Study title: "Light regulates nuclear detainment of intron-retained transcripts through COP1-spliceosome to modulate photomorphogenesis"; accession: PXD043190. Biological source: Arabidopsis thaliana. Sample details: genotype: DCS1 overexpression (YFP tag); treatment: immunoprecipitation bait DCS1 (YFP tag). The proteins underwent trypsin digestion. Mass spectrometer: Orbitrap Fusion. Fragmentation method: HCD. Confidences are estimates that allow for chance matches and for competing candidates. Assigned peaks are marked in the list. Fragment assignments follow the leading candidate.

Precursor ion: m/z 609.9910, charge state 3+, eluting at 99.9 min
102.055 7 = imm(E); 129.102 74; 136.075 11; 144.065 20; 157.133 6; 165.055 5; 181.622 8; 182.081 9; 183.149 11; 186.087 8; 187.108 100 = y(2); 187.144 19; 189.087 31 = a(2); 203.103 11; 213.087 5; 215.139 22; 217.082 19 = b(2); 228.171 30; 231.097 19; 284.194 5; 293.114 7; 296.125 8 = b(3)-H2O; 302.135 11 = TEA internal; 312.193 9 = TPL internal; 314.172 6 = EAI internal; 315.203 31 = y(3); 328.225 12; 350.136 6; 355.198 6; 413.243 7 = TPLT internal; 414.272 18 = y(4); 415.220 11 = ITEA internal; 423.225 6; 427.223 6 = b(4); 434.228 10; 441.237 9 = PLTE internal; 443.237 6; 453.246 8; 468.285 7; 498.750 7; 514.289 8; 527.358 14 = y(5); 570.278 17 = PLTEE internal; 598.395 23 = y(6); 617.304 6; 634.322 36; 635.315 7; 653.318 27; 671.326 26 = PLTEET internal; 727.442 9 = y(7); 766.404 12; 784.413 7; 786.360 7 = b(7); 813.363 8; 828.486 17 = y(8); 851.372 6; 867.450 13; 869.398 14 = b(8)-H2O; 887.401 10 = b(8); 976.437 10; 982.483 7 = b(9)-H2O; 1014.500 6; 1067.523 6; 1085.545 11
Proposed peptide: DTPLTEETITEAIVKPA
Reliability: 0.99
PTMs: none | Formula: C80H134N18O30 | Intensity explained: 46% | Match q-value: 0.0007 | Peptide ends: one end was not made by the enzyme